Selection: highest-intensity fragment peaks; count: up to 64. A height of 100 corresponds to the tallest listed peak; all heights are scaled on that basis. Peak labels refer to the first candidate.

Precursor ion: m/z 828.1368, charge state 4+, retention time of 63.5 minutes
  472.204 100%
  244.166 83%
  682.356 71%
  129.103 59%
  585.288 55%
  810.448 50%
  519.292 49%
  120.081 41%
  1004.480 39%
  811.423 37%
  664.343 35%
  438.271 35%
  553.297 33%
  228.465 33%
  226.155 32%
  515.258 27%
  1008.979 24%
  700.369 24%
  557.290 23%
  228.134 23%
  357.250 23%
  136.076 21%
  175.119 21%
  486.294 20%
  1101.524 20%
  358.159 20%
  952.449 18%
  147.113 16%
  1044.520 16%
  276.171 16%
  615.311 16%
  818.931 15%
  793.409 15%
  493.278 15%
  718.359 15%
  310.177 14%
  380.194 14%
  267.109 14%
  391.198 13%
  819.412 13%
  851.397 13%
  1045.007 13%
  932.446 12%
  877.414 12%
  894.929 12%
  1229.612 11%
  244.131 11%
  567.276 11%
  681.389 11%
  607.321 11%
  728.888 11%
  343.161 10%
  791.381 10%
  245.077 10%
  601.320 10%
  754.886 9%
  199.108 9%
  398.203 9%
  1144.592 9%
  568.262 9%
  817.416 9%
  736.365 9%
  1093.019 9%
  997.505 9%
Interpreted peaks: 175.119 -> y1 +R; 718.359 -> y5; 817.416 -> y6 +V; 932.446 -> y7 +D; 894.929 -> y14 2+; 952.449 -> y15 2+ +D; 1008.979 -> y16 2+ +I; 1044.520 -> y17 2+ +A; 1101.524 -> y18 2+ +N; 267.109 -> b2 +HE; 380.194 -> b3 +I; 493.278 -> b4 +I; 607.321 -> b5 +N; 736.365 -> b6 +E; 851.397 -> b7 +D; 1093.019 -> y18-NH3 2+
Shortlist:
- HEIINEDQENAIDNRELSQEDVEEVWR: 99%
Modified residues: none
Chemical formula: C138H213N41O54
Cleavages seen: 15 of 26
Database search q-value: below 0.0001
Protein's organism: Homo sapiens

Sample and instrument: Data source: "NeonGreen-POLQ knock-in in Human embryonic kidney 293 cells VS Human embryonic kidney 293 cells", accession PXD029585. The sample was obtained from Homo sapiens. Nuclear extracts (5 mg) immunoprecipitated with mNeonGreen-Trap magnetic agarose beads, on-bead trypsin/LysC digestion, C18 StageTip desalting; label-free nanoLC-MS/MS on Orbitrap Exploris 480. The peptides come from proteins digested with trypsin. Fragmentation was carried out by HCD, with Orbitrap Exploris 480 as the instrument.